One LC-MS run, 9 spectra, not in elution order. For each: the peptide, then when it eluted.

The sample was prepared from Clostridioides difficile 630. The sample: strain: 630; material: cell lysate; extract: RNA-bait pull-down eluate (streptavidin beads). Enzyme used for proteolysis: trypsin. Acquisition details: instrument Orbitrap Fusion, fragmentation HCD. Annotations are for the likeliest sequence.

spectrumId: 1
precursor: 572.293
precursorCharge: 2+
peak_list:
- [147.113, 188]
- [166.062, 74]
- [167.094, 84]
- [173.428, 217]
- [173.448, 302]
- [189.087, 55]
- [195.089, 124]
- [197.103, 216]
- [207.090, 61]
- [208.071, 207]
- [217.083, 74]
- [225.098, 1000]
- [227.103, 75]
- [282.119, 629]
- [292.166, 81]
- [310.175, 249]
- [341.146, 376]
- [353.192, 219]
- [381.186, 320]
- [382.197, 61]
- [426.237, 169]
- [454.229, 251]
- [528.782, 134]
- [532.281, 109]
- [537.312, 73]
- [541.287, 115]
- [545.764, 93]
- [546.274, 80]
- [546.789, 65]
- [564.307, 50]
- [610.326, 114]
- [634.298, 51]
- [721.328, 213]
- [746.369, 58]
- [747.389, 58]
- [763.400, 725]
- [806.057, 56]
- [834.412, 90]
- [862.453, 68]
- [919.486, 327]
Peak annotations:
147.11 → y1+
310.18 → y2+
537.31 → y4+
763.40 → y6+
382.20 → y6++
862.45 → y7+
919.49 → y8+
528.78 → y9++
225.10 → b2+
282.12 → b3+
381.19 → b4+
721.33 → b7+
834.41 → b8+
292.17 → y2-H2O+
746.37 → y6-NH3+
207.09 → b2-H2O+
197.10 → a2+
353.19 → a4+
167.09 → internal HG-CO
195.09 → internal HG
227.10 → internal PE
341.15 → internal PEN
454.23 → internal PENI
Suggested sequence: SHGVPENIYK
Confidence: 99%
RT: 20.4 min

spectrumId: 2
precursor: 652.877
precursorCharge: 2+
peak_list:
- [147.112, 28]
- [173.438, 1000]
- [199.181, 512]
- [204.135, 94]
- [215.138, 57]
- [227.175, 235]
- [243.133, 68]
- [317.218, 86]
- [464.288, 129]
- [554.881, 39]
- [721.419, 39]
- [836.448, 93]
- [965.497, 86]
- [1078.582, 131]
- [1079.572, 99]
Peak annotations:
147.11 → y1+
204.14 → y2+
317.22 → y3+
464.29 → y4+
721.42 → y7+
836.45 → y8+
965.50 → y9+
1078.58 → y10+
227.18 → b2+
199.18 → a2+
215.14 → internal LE-CO
243.13 → internal LE
Suggested sequence: LILEDGTVFIGK
Confidence: 99%
RT: 32.5 min

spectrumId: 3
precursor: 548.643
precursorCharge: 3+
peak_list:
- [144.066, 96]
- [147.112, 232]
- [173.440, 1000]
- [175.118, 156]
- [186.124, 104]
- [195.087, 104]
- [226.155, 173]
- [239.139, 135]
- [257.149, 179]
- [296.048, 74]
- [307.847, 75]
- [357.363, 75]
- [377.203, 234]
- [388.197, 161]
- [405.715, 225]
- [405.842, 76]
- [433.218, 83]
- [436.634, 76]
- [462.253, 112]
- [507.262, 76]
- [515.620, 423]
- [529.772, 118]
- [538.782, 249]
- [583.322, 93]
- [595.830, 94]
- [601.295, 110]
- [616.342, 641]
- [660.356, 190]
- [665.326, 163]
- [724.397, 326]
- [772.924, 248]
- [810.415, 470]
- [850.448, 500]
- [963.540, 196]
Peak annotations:
147.11 → y1+
665.33 → y6+
850.45 → y8+
963.54 → y9+
595.83 → y11++
660.36 → y12++
724.40 → y13++
772.92 → y14++
515.62 → y14+++
583.32 → b11++
Suggested sequence: VPKENLLGKEGQGFK
Confidence: 99%
RT: 22.2 min

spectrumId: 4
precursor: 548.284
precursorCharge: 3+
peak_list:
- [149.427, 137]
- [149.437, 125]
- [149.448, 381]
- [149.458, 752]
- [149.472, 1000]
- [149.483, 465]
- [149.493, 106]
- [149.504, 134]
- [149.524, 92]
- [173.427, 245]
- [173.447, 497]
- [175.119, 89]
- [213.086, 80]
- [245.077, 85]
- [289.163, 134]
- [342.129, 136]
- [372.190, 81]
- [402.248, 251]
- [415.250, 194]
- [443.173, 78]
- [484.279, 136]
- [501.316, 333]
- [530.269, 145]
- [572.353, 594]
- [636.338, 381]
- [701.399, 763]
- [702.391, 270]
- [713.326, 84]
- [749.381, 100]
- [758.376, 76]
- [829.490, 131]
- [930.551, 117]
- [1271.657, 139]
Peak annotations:
175.12 → y1+
289.16 → y2+
402.25 → y3+
501.32 → y4+
572.35 → y5+
701.40 → y6+
829.49 → y7+
415.25 → y7++
930.55 → y8+
1271.66 → y11+
636.34 → y11++
372.19 → b3+
213.09 → internal PD
245.08 → internal DE
342.13 → internal EPD
Suggested sequence: KNEPDETKEAVINR
Confidence: 99%
RT: 17.6 min

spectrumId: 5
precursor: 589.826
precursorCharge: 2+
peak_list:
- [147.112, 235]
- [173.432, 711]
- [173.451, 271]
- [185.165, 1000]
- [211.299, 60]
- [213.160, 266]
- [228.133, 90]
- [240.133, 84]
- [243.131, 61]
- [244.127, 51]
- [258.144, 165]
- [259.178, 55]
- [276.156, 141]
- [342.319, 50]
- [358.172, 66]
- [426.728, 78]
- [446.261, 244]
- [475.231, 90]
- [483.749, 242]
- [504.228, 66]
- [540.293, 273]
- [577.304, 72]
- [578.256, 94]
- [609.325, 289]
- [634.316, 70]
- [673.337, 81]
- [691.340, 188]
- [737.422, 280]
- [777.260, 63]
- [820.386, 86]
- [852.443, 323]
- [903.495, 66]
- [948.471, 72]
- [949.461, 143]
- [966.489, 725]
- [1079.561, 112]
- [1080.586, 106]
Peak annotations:
147.11 → y1+
276.16 → y2+
446.26 → y4+
609.33 → y5+
737.42 → y6+
852.44 → y7+
426.73 → y7++
966.49 → y8+
483.75 → y8++
540.29 → y9++
213.16 → b2+
903.50 → b8+
258.14 → y2-H2O+
948.47 → y8-H2O+
949.46 → y8-NH3+
475.23 → y8-NH3++
185.17 → a2+
228.13 → internal LN
358.17 → internal NDK
Suggested sequence: VLNDKYGIEK
Confidence: 99%
RT: 20.8 min

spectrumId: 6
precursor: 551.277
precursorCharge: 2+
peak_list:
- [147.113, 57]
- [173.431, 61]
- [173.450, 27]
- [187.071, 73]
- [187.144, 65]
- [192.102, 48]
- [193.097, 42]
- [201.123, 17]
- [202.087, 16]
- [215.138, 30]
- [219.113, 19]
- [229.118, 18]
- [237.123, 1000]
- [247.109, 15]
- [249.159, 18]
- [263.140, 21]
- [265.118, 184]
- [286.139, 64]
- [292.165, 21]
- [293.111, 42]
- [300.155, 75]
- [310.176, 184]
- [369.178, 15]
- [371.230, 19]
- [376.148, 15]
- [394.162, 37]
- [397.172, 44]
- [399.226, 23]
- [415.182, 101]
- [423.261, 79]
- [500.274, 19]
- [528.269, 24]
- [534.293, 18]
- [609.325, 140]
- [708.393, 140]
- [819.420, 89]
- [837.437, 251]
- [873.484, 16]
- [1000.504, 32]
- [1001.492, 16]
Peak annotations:
147.11 → y1+
310.18 → y2+
423.26 → y3+
609.33 → y5+
708.39 → y6+
837.44 → y7+
1000.50 → y8+
265.12 → b2+
394.16 → b3+
292.17 → y2-H2O+
534.29 → y4-H2O+
819.42 → y7-H2O+
247.11 → b2-H2O+
376.15 → b3-H2O+
237.12 → a2+
187.07 → internal GE
201.12 → internal EV-CO
229.12 → internal EV
286.14 → internal EVG
293.11 → internal YE
300.16 → internal GEI
399.23 → internal VGEI
415.18 → internal EVGE
Suggested sequence: TYEVGEIYK
Confidence: 99%
RT: 25.3 min

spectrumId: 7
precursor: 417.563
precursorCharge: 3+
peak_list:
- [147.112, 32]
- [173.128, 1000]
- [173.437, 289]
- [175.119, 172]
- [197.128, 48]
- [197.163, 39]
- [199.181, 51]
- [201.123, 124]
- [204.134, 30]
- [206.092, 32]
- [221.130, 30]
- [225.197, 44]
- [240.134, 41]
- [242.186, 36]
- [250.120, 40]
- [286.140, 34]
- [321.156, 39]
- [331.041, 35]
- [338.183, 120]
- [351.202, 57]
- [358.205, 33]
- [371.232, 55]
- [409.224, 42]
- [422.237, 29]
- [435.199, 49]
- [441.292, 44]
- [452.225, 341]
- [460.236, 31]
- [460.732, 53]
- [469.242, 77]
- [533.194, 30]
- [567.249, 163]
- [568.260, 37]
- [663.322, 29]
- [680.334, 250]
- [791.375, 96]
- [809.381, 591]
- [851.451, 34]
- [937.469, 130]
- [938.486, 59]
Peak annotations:
175.12 → y1+
338.18 → y2+
452.23 → y3+
567.25 → y4+
680.33 → y5+
809.38 → y6+
937.47 → y7+
469.24 → y7++
201.12 → b2+
321.16 → y2-NH3+
435.20 → y3-NH3+
663.32 → y5-NH3+
791.38 → y6-H2O+
460.24 → y7-H2O++
460.73 → y7-NH3++
173.13 → a2+
242.19 → internal IK
Suggested sequence: SLIKELDNYR
Confidence: 99%
RT: 26.7 min

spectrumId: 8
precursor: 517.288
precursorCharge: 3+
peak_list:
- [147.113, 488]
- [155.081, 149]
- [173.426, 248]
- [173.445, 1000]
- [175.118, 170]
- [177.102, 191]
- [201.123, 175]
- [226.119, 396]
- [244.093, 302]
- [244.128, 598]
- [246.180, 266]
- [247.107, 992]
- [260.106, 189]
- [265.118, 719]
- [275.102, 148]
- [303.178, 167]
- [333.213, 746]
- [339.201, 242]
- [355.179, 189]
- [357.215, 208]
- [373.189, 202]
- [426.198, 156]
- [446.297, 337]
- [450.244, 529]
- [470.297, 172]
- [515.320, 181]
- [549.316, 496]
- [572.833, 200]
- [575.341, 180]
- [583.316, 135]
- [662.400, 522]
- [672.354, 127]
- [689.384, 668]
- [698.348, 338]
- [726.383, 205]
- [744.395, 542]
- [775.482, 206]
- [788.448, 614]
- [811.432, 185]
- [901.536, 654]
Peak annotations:
147.11 → y1+
246.18 → y2+
333.21 → y3+
446.30 → y4+
575.34 → y5+
689.38 → y6+
788.45 → y7+
901.54 → y8+
515.32 → y9++
572.83 → y10++
672.35 → y6-NH3+
275.10 → b2-H2O+
744.40 → b6-H2O+
373.19 → b6-NH3++
265.12 → a2+
201.12 → internal IS
244.09 → internal NE
244.13 → internal DK
357.22 → internal IDK
470.30 → internal IDKL
Suggested sequence: EYIDKLVNEISVK
Confidence: 99%
RT: 30.2 min

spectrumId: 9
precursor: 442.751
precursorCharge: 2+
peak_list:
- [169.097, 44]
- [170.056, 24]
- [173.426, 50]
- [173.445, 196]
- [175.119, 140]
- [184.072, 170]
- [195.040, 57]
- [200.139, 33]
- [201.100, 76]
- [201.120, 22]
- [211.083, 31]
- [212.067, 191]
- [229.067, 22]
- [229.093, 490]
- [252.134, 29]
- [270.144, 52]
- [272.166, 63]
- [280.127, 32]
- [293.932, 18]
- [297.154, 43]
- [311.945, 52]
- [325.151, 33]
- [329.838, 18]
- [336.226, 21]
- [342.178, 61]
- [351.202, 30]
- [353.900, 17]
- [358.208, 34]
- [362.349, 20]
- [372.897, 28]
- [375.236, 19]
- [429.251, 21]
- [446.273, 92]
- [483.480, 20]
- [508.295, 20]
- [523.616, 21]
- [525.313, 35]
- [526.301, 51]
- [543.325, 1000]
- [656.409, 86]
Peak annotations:
175.12 → y1+
375.24 → y3+
446.27 → y4+
543.33 → y5+
272.17 → y5++
656.41 → y6+
229.09 → b2+
342.18 → b3+
358.21 → y3-NH3+
525.31 → y5-H2O+
526.30 → y5-NH3+
211.08 → b2-H2O+
212.07 → b2-NH3+
325.15 → b3-NH3+
201.10 → a2+
169.10 → internal PA
252.13 → internal PAT-H2O
270.14 → internal PAT
Suggested sequence: NNIPATVR
Confidence: 99%
RT: 20.1 min